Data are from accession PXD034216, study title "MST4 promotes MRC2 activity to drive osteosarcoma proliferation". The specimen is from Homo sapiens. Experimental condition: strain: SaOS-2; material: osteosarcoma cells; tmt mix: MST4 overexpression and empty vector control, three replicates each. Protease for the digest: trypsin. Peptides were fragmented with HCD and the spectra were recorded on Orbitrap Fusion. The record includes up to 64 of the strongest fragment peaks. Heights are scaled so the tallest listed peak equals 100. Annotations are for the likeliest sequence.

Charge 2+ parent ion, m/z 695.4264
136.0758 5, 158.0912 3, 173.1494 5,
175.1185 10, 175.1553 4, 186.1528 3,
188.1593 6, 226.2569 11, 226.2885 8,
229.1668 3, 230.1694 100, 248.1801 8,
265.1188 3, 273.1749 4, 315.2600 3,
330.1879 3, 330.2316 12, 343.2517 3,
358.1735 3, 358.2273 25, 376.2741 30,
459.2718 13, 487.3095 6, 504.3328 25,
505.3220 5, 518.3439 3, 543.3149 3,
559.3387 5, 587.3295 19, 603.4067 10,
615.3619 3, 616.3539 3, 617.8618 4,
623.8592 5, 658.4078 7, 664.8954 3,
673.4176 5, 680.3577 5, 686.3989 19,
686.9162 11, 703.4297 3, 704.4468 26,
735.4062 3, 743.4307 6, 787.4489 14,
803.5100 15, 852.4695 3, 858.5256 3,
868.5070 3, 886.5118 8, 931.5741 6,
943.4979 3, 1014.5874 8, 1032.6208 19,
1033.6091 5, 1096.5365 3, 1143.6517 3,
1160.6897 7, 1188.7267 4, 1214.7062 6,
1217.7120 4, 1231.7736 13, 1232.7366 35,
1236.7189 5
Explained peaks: y1 = 376.2741; y2 = 504.3328; y3 = 603.4067; y4 = 704.4468; y5 = 803.5100; y6 = 931.5741; y7 = 1032.6208; b1 = 358.2273; b2 = 459.2718; b3 = 587.3295; b4 = 686.3989; b5 = 787.4489; b6 = 886.5118; y2-NH3 = 487.3095; b6-H2O = 868.5070; a1 = 330.2316; a3 = 559.3387; a4 = 658.4078; a6 = 858.5256; prec-NH3²⁺ = 686.9162; cleaved tag = 230.1694
Candidate sequences:
#1 (tmt)-QTQVTVQK(tmt), probability 0.99
Mods: a TMT 6/10/11-plex tag on the N-terminus and a TMT 6/10/11-plex tag on K8
Monoisotopic mass: 1388.8393 Da
Precursor error: -0.8 ppm
Bonds covered: 7 of 7
Protein: UV radiation resistance-associated gene protein (UVRAG, Q9P2Y5)
Protein positions: 208-215
Measured neutral mass: 1388.838 Da
Order not fixed by the main ion series: none